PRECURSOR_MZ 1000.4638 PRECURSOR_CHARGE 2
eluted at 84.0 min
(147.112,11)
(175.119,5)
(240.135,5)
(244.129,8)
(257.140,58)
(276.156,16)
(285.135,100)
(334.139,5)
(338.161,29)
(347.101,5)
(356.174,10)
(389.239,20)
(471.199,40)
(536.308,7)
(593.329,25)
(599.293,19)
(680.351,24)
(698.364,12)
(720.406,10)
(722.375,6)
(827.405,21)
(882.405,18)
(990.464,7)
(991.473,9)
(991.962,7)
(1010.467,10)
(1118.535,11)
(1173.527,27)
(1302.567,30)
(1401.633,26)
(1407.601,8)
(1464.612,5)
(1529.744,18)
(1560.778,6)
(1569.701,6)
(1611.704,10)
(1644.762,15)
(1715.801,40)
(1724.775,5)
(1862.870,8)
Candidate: HFADKVEYQC(cam)EGFLEK
Match confidence: 0.99
Modified residues: carbamidomethylation on C10; Chemical formula: C90H130N22O28S; Precursor error: -0.8 ppm; Matched intensity: 95%; Cleavages seen: 15 of 15; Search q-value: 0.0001; Measured neutral mass: 1998.913 Da; Residues whose order the peaks leave open: none
Explained peaks:
(147.112,11) "y1"
(175.119,5) "unknown"
(240.135,5) "unknown"
(244.129,8) "int DK"
(257.140,58) "a2"
(276.156,16) "y2"
(285.135,100) "b2"
(334.139,5) "int FAD"
(338.161,29) "b3-H2O"
(347.101,5) "int C(cam)EG"
(356.174,10) "b3"
(389.239,20) "y3"
(471.199,40) "b4"
(536.308,7) "y4"
(593.329,25) "y5"
(599.293,19) "b5"
(680.351,24) "b6-H2O"
(698.364,12) "b6"
(720.406,10) "unknown"
(722.375,6) "y6"
(827.405,21) "b7"
(882.405,18) "y7"
(990.464,7) "b8"
(991.473,9) "p-H2O^2"
(991.962,7) "p-NH3^2"
(1010.467,10) "y8"
(1118.535,11) "b9"
(1173.527,27) "y9"
(1302.567,30) "y10"
(1401.633,26) "y11"
(1407.601,8) "b11"
(1464.612,5) "b12"
(1529.744,18) "y12"
(1560.778,6) "unknown"
(1569.701,6) "unknown"
(1611.704,10) "b13"
(1644.762,15) "y13"
(1715.801,40) "y14"
(1724.775,5) "b14"
(1862.870,8) "y15"

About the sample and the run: Source species: Mus musculus. Sample details: material: whole brain lysate immunoprecipitate; treatment: control IgG IP; extract: gel plug in-gel tryptic digest. Proteins were digested with trypsin. MS2 spectra: HCD, acquired on Q Exactive Plus.